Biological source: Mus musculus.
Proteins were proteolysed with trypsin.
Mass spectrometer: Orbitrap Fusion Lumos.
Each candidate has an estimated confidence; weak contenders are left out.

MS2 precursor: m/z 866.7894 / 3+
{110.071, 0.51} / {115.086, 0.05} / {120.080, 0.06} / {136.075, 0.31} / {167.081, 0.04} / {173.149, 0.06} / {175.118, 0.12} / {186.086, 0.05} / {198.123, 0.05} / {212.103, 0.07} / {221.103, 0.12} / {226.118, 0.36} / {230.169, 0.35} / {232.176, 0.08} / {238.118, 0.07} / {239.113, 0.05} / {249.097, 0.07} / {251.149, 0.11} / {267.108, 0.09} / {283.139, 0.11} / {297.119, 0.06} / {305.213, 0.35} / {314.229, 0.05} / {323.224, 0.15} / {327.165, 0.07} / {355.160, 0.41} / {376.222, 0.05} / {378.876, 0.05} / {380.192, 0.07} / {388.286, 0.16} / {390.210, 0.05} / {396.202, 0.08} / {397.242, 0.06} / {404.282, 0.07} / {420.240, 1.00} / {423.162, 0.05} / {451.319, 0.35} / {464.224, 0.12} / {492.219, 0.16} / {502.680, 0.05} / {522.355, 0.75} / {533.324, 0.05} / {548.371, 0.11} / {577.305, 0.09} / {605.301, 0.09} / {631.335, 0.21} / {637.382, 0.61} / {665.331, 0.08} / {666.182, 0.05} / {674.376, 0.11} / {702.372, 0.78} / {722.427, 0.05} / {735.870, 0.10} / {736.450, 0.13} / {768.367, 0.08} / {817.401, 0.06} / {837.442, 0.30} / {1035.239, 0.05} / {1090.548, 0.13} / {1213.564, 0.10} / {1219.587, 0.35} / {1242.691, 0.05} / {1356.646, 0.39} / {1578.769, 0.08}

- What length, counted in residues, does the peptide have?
  Residues: 17.

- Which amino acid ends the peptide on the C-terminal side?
  K = lysine.

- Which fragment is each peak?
  - 451.319: y1
- 522.355: y2
- 637.382: y3
- 736.450: y4
- 420.240: b1
- 631.335: b3
- 702.372: b4
- 1090.548: b7
- 1219.587: b8
- 1356.646: b9
- 674.376: a4
- 186.086: internal NA
- 198.123: internal PQ-CO
- 212.103: internal PN
- 226.118: internal PQ
- 239.113: internal EH-CO
- 249.097: internal EH-H2O
- 251.149: internal HL
- 267.108: internal EH
- 283.139: internal PNA
- 355.160: internal PQE
- 376.222: internal LYV
- 380.192: internal EHL
- 492.219: internal PQEH
- 605.301: internal PQEHL
- 768.367: internal PQEHLY
- 110.071: Imm-H
- 136.075: Imm-Y
- 305.213: cleaved tag

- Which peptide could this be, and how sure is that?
  * (tmtpro)-DPNAYPQEHLYVMVN(deam)AK(tmtpro) (confidence 99%)